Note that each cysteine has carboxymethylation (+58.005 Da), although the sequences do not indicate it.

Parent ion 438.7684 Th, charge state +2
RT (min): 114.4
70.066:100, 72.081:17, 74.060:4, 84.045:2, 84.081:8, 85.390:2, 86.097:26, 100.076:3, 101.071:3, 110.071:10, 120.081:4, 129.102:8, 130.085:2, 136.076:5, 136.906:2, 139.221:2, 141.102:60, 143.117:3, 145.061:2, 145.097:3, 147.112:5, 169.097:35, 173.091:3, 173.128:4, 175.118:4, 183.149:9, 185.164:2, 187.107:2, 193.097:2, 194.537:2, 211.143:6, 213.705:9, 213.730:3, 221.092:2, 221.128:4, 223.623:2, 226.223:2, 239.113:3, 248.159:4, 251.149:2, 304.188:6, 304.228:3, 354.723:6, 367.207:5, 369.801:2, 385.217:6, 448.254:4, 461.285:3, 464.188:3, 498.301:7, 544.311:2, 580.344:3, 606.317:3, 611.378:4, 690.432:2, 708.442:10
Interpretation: PAPLIHTK
Probability: 0.99
Modified residues: none | Elemental formula: C41H69N11O10 | Calculated mass: 875.5229 Da | Mass error: -0.7 ppm | Intensity explained: 74% | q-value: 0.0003 | From protein: Creatine kinase U-type, mitochondrial (CKMT1A, B0KWF4) | Position in protein: 409-416 | Taxon: Callithrix jacchus | Precursor neutral mass: 875.522 Da | Specificity: one end was not made by the enzyme | Order not fixed by the main ion series: P1-A2
Fragment matches: 70.066 (imm. P) | 141.102 (a2) | 169.097 (b2) | 86.097 (imm. L/I) | 708.442 (y6) | 110.071 (imm. H) | 183.149 (int PL-CO) | 84.081 (imm. K-NH3) | 129.102 (y1-H2O) | 498.301 (y4) | 385.217 (y3) | 354.723 (y6^2) | 211.143 (int PL) | 367.207 (y3-H2O) | 147.112 (y1) | 248.159 (y2) | 611.378 (y5) | 74.060 (imm. T) | 239.113 (int HT) | 461.285 (int PLIH) | 690.432 (y6-H2O) | 251.149 (int IH) | 130.085 (y1-NH3)

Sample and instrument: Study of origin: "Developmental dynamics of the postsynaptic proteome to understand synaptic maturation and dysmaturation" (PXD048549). Species in the dataset: Callithrix jacchus and Mus musculus. The study tracks how the protein composition of the postsynaptic density changes during brain development in mice (2 to 12 weeks) and common marmosets (0 to 24 months) using label-free proteomics of purified postsynaptic density fractions. This dataset holds a single marmoset brain run, so it supports no within-dataset comparison. The sample: health: normal; time: adult; extract: postsynaptic density fraction. Enzyme: trypsin. Instrument used: Q Exactive HF-X. Fragmentation used: HCD.